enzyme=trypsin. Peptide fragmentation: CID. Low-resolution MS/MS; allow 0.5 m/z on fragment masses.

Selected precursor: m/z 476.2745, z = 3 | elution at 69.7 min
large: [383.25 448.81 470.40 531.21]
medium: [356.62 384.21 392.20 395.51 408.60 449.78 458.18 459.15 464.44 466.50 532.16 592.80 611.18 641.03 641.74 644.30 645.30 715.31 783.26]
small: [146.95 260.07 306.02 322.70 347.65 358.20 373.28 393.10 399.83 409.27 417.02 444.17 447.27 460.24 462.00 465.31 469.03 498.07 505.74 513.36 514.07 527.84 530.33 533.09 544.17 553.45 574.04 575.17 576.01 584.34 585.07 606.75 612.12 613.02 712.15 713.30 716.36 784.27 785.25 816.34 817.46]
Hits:
1. HGCTVLTALGTILK, probability 99%
Calculated monoisotopic mass: 1425.8014 Da
Precursor error: +0.2 ppm
Intensity explained: 69%
Bond coverage: 7 of 13
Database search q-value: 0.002
Order not fixed by the main ion series: H1-V5, G10-I12
Peak labels: {"146.95": "y1", "260.07": "y2", "356.62": "b7++", "358.20": "y7++", "383.25": "b8-H2O++", "392.20": "b8++", "448.81": "b9++", "470.40": "precursor-H2O+++", "498.07": "b5", "531.21": "y5", "532.16": "y5 M+1", "584.34": "b12++", "611.18": "b6", "641.03": "b13++", "644.30": "y6", "712.15": "b7", "715.31": "y7", "783.26": "b8", "784.27": "b8 M+1", "816.34": "y8", "817.46": "y8 M+1"}